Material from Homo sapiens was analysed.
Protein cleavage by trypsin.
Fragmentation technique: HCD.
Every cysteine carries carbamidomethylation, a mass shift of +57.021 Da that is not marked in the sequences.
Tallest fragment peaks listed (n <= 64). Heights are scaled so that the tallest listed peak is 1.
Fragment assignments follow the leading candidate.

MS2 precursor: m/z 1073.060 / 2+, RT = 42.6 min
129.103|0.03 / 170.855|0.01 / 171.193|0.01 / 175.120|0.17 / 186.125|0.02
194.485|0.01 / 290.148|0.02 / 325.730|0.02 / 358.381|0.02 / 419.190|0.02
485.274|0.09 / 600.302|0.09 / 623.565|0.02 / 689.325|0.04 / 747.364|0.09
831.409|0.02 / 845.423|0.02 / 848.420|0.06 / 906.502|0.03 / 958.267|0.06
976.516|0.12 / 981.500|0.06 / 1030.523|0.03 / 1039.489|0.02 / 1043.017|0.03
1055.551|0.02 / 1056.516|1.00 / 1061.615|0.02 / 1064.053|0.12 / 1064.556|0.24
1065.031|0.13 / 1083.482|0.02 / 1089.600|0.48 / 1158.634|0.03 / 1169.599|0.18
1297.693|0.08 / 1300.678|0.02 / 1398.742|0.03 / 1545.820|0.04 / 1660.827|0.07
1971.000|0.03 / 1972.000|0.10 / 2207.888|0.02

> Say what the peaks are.
175.120 -> y1 +R, 290.148 -> y2 +D, 419.190 -> y3 +E, 689.325 -> y6 +NGV, 845.423 -> y8 +GV, 1056.516 -> y10 +PN, 1169.599 -> y11 +I, 1297.693 -> y12 +K, 1398.742 -> y13 +T, 1545.820 -> y14 +F, 1660.827 -> y15 +D, 485.274 -> b5, 600.302 -> b6 +D, 747.364 -> b7 +F, 848.420 -> b8 +T, 976.516 -> b9 +K, 1089.600 -> b10 +I, 1971.000 -> b19, 1039.489 -> y10-NH3, 1064.053 -> prec-H2O++, 186.125 -> int(GK), 1064.556 -> prec-H2O++ isotope

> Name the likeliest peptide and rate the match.
- ALGKDDFTKIPNGVNGVEDR, probability 99%

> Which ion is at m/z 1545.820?
At m/z 1545.820 the ion is y14, which denotes the last 14 residues (FTKIPNGVNGVEDR), charge 1+.

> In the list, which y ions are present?
y1, y2, y3, y6, y8, y10, y11, y12, y13, y14 and y15.

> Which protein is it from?
Dihydropyrimidinase (DPYS, Q14117), residues 336 to 355.

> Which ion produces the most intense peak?
The peak at m/z 1056.516 comes from y10, that is, the last 10 residues (PNGVNGVEDR), charge 1+.